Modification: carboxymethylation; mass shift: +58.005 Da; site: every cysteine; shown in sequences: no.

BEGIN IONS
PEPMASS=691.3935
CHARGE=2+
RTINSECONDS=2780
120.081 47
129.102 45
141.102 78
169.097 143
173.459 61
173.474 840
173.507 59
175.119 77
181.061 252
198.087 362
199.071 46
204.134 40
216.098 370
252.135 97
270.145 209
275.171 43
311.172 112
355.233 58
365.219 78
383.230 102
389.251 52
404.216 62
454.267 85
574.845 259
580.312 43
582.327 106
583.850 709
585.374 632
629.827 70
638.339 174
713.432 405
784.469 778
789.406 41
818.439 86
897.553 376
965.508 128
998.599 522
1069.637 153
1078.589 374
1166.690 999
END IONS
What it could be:
- SQPATLAQPVTIR 99%
Elemental formula: C60H104N18O19
Monoisotopic mass: 1380.7725 Da
Error: -0.0 ppm
Explained intensity: 72%
Bonds covered: 9 of 12
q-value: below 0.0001
Order taken from the database: S1-Q2, P9-V10, T11-I12
What each peak is:
1166.690 → y11
784.469 → y7
583.850 → y11++
585.374 → y5
998.599 → y9
713.432 → y6
897.553 → y8
216.098 → b2
198.087 → b2-H2O
574.845 → y11-H2O++
270.145 → internal PAT
1069.637 → y10
169.097 → internal PA
582.327 → internal PATLAQ
383.230 → internal PATL
252.135 → internal PAT-H2O
454.267 → internal PATLA
141.102 → internal PA-CO
175.119 → y1
389.251 → y3
199.071 → b2-NH3
580.312 → b6-H2O

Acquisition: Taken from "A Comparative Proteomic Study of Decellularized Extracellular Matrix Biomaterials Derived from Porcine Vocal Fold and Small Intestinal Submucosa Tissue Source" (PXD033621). The biological source of the sample is Sus scrofa. Sample details: material: vocal fold; treatment: native (not decellularized). The peptides come from proteins digested with trypsin. Data acquired on Orbitrap Fusion.